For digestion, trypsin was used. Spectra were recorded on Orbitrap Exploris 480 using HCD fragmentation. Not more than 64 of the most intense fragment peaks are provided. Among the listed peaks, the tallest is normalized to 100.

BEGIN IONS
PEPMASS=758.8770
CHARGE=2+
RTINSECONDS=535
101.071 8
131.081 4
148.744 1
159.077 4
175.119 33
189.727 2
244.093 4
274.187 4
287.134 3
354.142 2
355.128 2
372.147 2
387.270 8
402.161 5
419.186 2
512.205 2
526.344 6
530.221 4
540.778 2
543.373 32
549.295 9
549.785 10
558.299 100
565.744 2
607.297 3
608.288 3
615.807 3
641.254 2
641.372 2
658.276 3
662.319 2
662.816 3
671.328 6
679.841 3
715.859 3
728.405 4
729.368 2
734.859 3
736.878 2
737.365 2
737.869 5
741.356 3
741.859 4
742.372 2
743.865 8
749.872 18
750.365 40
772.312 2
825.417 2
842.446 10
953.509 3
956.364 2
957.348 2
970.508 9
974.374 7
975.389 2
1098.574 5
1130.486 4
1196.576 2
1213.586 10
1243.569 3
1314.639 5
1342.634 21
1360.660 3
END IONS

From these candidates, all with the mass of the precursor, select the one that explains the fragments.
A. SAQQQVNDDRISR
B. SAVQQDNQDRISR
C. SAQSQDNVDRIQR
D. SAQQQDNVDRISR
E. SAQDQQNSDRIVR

It is E, SAQDQQNSDRIVR.

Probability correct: 99%
Marked peaks:
ion	m/z
Q immonium	101.07
a2	131.08
b2	159.08
y1	175.12
internal QD	244.09
y2	274.19
b3	287.13
y3	387.27
b4	402.16
b5-18	512.21
y4-17	526.34
b5	530.22
y4	543.37
y9-18^2+	549.30
y9-17^2+	549.79
y9^2+	558.30
b10^2+	565.74
y10-17^2+	607.30
y10^2+	615.81
b6-17	641.25
y5-17	641.37
b6	658.28
b12-18^2+	662.82
y11-17^2+	671.33
y11^2+	679.84
y6-17	728.41
prec-18^2+	749.87
prec-17^2+	750.37
b7	772.31
y7-17	842.45
b9-18	956.36
b9-17	957.35
y8-17	970.51
b9	974.37
y9-17	1098.57
b10	1130.49
y10-17	1213.59
b11	1243.57
a12	1314.64
b12	1342.63